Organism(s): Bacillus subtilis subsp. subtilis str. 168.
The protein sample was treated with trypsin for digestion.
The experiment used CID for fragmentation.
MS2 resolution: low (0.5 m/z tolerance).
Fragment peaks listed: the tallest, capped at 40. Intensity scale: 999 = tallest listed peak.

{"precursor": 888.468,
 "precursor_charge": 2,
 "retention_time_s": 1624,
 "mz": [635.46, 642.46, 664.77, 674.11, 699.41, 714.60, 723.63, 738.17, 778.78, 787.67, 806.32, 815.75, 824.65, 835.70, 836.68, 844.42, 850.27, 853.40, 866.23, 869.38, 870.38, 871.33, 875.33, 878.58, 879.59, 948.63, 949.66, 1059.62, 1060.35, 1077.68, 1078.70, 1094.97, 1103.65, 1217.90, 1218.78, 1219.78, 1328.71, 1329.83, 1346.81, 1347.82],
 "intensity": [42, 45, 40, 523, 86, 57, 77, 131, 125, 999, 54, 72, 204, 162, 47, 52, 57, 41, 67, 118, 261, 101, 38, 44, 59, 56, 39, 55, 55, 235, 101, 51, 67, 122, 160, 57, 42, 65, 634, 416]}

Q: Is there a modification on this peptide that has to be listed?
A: No reportable modification.

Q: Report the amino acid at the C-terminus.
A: It is lysine (K).

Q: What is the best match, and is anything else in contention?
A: SDVKPGDELTVRFGQK (99%)

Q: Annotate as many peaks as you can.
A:
635.46  y(5)+
835.70  y(7)+
948.63  y(8)+
1077.68  y(9)+
1346.81  y(12)+
674.11  y(12)++
738.17  y(13)++
787.67  y(14)++
699.41  b(7)+
1059.62  y(9)-H2O+
1328.71  y(12)-H2O+
1329.83  y(12)-NH3+
778.78  y(14)-H2O++
879.59  precursor-H2O++
836.68  y(7)+ iso1
949.66  y(8)+ iso1
1078.70  y(9)+ iso1
1347.82  y(12)+ iso1

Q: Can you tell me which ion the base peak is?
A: What appears at m/z 787.67 is y(14)++, namely the last 14 residues (VKPGDELTVRFGQK), charge 2+.

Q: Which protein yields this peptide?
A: RQC P-site tRNA stabilizing factor (rqcP, P37557), residues 39 to 54.

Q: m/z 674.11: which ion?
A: m/z 674.11 = y(12)++; the last 12 residues (PGDELTVRFGQK), charge 2+.